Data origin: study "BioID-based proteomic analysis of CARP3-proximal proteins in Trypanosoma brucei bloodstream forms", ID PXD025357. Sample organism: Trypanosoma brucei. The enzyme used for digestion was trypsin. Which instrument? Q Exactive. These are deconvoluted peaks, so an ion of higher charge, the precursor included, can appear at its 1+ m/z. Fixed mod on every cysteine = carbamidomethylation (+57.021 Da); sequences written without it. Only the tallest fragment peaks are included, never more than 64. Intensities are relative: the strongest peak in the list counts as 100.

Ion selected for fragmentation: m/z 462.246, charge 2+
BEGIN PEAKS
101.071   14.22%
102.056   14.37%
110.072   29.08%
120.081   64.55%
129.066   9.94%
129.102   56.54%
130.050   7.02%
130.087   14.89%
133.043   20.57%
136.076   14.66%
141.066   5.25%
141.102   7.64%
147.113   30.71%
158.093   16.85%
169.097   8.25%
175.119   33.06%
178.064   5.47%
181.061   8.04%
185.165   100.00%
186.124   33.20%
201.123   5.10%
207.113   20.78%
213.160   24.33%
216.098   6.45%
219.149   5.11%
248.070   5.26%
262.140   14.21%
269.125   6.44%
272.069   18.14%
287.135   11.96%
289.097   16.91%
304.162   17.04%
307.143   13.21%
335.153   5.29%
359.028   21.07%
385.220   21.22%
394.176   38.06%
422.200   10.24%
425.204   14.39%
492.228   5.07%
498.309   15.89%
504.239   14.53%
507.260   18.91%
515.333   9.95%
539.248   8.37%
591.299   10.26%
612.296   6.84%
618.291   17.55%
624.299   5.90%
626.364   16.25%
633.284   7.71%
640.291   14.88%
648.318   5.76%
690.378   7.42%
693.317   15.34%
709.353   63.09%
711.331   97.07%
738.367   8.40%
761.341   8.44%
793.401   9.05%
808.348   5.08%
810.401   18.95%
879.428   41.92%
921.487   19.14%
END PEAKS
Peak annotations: y_1-H2O = 129.102 | y_1-NH3 = 130.087 | imm Y = 136.076 | y_1 = 147.113 | a_2 = 185.165 | b_2 = 213.160 | y_2 = 262.140 | ATN-H2O internal = 269.125 | ATN internal = 287.135 | y_3 = 425.204 | y_4 = 539.248 | y_5 = 640.291 | y_6-H2O = 693.317 | y_6 = 711.331 | y_7 = 810.401
Likeliest peptide: LVATNYDK (99%)
Modified residues: none; Bond coverage: 7 of 7; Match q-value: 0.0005; Organism: Trypanosoma brucei; Precursor neutral mass: 922.477 Da